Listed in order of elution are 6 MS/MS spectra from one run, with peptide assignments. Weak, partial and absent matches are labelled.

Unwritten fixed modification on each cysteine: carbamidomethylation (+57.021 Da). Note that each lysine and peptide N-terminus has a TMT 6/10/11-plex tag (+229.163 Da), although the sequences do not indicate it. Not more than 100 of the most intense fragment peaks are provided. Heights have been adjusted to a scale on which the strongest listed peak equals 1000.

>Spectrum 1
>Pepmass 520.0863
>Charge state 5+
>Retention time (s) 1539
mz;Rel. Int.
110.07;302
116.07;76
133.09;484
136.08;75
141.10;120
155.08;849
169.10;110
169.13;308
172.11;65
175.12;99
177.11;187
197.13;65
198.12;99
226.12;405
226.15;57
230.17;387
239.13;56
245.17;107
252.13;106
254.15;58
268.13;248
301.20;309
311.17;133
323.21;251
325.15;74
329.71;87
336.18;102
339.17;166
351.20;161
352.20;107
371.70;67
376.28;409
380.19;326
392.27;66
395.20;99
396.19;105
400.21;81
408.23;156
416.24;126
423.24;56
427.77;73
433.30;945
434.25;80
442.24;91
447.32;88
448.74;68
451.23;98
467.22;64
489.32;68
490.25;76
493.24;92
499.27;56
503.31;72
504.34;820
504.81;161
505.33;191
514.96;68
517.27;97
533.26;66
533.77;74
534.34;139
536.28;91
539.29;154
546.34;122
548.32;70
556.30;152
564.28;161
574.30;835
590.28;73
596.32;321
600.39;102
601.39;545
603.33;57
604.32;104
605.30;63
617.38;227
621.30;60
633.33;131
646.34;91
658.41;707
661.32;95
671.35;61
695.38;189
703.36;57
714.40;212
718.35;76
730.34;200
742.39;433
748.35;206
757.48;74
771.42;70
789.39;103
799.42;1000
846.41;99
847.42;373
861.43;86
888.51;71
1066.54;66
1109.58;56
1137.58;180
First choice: GETGPAGPAGPVGPVGARGPAGPQGPR selected as M+3
Match confidence: 90%
Other candidates: none
Explained peaks: 175.12 y1, 230.17 cleaved tag, 416.24 b2, 499.27 b3-H2O, 556.30 b4-H2O, 574.30 b4, 714.40 a6, 742.39 b6, 771.42 a7, 799.42 b7

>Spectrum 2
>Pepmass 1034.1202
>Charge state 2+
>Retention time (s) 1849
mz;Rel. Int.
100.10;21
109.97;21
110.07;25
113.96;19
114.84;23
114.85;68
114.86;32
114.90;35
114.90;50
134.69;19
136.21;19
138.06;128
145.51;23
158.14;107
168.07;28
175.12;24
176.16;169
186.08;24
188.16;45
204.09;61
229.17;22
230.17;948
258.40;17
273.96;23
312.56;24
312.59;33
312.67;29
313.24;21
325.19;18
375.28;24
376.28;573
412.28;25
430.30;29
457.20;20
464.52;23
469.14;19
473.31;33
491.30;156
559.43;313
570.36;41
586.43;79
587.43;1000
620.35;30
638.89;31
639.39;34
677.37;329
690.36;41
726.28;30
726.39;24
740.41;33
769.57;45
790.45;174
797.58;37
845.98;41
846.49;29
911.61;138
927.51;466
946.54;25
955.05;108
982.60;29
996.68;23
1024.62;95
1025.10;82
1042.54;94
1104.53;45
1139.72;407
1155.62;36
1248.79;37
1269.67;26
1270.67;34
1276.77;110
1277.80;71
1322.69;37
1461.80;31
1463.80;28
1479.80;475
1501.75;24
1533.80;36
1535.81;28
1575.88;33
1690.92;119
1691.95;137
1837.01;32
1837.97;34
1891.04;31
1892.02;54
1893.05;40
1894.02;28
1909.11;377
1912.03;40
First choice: KPLNIDHLGEDK selected as M+1
Match confidence: 99%
Other candidates: none
Explained peaks: 110.07 imm(H), 230.17 cleaved tag, 325.19 int(PLN), 376.28 y1, 491.30 y2, 559.43 a1, 570.36 b6²⁺, 587.43 b1, 620.35 y3, 638.89 b7²⁺, 639.39 b7²⁺ iso1, 677.37 y4, 690.36 int(PLNIDH), 740.41 y11²⁺, 769.57 a3, 790.45 y5, 845.98 b11²⁺, 911.61 b4, 927.51 y6, 1025.10 precursor-NH3²⁺, 1042.54 y7, 1139.72 b6, 1155.62 y8, 1269.67 y9, 1270.67 y9 iso1, 1461.80 y11-H2O, 1479.80 y11

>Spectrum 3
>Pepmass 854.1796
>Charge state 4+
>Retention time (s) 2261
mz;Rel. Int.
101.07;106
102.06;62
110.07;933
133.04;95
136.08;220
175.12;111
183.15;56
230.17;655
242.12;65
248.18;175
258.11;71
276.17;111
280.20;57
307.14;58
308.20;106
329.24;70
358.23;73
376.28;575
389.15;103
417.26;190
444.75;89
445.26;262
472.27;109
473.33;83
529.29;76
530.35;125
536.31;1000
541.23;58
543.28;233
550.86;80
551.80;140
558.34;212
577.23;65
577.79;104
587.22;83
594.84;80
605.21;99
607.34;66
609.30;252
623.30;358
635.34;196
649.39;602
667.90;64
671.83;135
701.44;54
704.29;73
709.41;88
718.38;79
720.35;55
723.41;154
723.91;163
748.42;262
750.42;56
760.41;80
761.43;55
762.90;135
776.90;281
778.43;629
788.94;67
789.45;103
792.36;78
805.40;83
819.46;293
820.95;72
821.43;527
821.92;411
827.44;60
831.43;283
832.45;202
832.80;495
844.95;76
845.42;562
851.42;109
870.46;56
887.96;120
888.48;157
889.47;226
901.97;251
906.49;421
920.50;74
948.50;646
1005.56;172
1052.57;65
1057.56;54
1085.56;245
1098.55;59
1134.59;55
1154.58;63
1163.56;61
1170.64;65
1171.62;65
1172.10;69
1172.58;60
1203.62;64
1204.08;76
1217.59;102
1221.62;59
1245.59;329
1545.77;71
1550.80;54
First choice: QNYLAEHCPPLHIP[Oxidation]GSMSEVQELCK selected as M+2
Match confidence: 65%
Other candidates: QNYLAEHCPPLHIPGSM[Oxidation]SEVQELCK selected as M+2 (prob. 35%)
Explained peaks (first sequence): 101.07 imm(Q), 102.06 imm(E), 110.07 imm(H), 133.04 imm(C(cam)), 136.08 imm(Y), 230.17 cleaved tag, 258.11 int(QE), 308.20 int(PPL), 358.23 b1, 376.28 y1, 389.15 int(P[Oxidation]GSM), 444.75 y5-H2O²⁺, 445.26 int(PPLH), 472.27 b2, 536.31 y2, 543.28 b7²⁺, 558.34 int(PPLHI), 607.34 a3, 623.30 b8²⁺, 635.34 b3, 649.39 y3, 671.83 b9²⁺, 720.35 b10²⁺, 748.42 b4, 776.90 b11²⁺, 778.43 y4, 805.40 y12²⁺, 819.46 b5, 845.42 b12²⁺, 888.48 y5-H2O, 889.47 y5-NH3, 901.97 b13²⁺, 906.49 y5, 948.50 b6, 1005.56 y6, 1085.56 b7, 1203.62 y8-H2O, 1204.08 b19²⁺, 1217.59 a8, 1221.62 y8, 1245.59 b8

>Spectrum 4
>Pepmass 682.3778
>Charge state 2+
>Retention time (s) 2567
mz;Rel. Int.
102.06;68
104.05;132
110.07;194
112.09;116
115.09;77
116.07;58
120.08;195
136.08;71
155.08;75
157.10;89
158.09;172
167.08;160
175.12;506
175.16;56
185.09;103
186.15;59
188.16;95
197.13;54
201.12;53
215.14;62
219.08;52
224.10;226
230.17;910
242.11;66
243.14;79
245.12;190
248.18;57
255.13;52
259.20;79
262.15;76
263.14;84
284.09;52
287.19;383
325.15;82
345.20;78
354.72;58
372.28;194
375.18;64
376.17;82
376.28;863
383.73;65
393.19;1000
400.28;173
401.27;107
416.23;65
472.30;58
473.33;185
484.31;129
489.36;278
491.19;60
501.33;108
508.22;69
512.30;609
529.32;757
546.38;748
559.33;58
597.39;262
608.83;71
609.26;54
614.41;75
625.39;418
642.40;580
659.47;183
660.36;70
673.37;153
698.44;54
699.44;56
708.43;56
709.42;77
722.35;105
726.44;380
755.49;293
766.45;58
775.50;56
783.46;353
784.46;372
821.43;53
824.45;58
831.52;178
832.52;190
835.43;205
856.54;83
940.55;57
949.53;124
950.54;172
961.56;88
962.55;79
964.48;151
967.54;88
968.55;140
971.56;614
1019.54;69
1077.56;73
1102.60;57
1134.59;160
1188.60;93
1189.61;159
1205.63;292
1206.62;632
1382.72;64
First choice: GIEILTDMSR
Match confidence: 99%
Other candidates: none
Explained peaks: 102.06 imm(E), 104.05 imm(M), 112.09 imm(R-NH3), 158.09 y1-NH3, 175.12 y1, 230.17 cleaved tag, 245.12 y2-NH3, 259.20 a1, 262.15 y2, 287.19 b1, 372.28 a2, 375.18 y3-H2O, 376.17 y3-NH3, 393.19 y3, 400.28 b2, 491.19 y4-NH3, 501.33 a3, 508.22 y4, 529.32 b3, 614.41 a4, 642.40 b4, 673.37 precursor-H2O²⁺, 722.35 y6, 755.49 b5, 835.43 y7, 856.54 b6, 964.48 y8, 971.56 b7, 1077.56 y9, 1102.60 b8

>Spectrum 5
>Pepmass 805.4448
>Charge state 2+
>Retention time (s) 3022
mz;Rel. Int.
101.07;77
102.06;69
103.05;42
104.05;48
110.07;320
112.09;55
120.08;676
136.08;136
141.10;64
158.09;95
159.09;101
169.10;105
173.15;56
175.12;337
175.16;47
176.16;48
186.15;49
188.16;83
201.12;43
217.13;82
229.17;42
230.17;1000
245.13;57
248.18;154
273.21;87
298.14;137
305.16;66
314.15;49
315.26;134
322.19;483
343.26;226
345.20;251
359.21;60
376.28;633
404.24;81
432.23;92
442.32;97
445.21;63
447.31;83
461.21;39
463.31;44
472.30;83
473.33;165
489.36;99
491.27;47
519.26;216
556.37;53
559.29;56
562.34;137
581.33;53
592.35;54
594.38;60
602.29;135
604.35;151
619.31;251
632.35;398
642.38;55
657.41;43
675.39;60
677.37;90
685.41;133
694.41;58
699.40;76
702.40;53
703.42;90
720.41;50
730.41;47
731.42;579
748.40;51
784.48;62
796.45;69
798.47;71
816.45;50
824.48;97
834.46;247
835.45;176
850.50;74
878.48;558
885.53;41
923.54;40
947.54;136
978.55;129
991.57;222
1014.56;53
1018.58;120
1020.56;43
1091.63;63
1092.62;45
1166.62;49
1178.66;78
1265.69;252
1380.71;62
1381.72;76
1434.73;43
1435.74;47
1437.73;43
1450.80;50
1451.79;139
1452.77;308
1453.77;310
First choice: DSSLVFIPAEFR
Match confidence: 99%
Other candidates: none
Explained peaks: 102.06 imm(E), 112.09 imm(R-NH3), 120.08 imm(F), 158.09 y1-NH3, 175.12 y1, 230.17 cleaved tag, 298.14 int(PAE), 305.16 y2-NH3, 322.19 y2, 345.20 b1, 404.24 a2, 432.23 b2, 445.21 int(PAEF), 491.27 a3, 519.26 b3, 602.29 y5-NH3, 604.35 a4, 632.35 b4, 703.42 a5, 731.42 b5, 796.45 precursor-H2O²⁺, 878.48 b6, 978.55 y8, 991.57 b7, 1091.63 y9, 1178.66 y10, 1265.69 y11

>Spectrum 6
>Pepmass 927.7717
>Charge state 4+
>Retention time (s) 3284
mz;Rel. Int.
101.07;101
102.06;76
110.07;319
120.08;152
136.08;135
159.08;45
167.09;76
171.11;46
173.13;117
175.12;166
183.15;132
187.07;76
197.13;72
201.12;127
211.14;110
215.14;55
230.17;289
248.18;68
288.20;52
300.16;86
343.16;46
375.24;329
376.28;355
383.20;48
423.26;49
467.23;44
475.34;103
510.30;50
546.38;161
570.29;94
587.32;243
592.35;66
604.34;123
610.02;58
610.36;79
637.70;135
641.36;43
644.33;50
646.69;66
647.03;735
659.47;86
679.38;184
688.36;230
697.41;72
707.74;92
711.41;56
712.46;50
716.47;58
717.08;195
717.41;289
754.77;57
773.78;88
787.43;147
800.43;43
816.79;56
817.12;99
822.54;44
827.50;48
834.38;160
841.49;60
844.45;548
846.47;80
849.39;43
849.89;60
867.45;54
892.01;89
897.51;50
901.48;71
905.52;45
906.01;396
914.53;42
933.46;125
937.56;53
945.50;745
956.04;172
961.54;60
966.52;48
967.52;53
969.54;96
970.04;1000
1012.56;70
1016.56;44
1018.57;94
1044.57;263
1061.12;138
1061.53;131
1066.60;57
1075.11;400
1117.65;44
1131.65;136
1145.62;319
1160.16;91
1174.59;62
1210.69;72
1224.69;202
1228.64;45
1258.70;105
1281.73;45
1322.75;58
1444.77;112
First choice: KEEPPRPEFLEQPLLGELTVTGVTPDSLR selected as M+2
Match confidence: 99%
Other candidates: none
Explained peaks: 101.07 imm(Q), 102.06 imm(E), 120.08 imm(F), 159.08 int(TG), 171.11 int(LG), 173.13 int(TV-CO), 175.12 y1, 183.15 int(PL-CO), 187.07 int(GE), 197.13 int(LT-H2O), 201.12 int(TV), 211.14 int(PL), 215.14 int(LT), 230.17 cleaved tag, 288.20 y2, 300.16 int(LGE), 375.24 y3, 423.26 b3²⁺, 510.30 int(PLLGE), 570.29 y5-NH3, 587.32 y5, 604.34 b11³⁺, 647.03 b12³⁺, 679.38 b13³⁺, 688.36 y6, 711.41 b8²⁺, 716.47 b2, 717.08 b14³⁺, 717.41 b14³⁺ iso1, 754.77 b15³⁺, 773.78 b16³⁺, 787.43 y7, 816.79 b17³⁺, 817.12 b17³⁺ iso1, 841.49 b10²⁺, 844.45 y8, 906.01 b11²⁺, 945.50 y9, 961.54 b12-NH3²⁺, 970.04 b12²⁺, 1018.57 b13²⁺, 1044.57 y10, 1066.60 b14-NH3²⁺, 1075.11 b14²⁺, 1131.65 b15²⁺, 1145.62 y11, 1160.16 b16²⁺, 1224.69 b17²⁺, 1258.70 y12, 1322.75 b19-H2O²⁺, 1444.77 y14

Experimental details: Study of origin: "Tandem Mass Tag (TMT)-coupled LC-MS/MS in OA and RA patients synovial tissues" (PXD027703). Sample origin: Homo sapiens. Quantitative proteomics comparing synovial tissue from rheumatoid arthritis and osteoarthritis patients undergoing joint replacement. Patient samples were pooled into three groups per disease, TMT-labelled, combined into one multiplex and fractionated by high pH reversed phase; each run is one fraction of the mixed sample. The sample: run type: fraction series; material: synovial tissue; mixed groups: rheumatoid arthritis pools and osteoarthritis pools; extract: high pH reversed-phase peptide fraction. The peptides result from digestion with trypsin. Peptides were fragmented with HCD and the spectra were recorded on Q Exactive.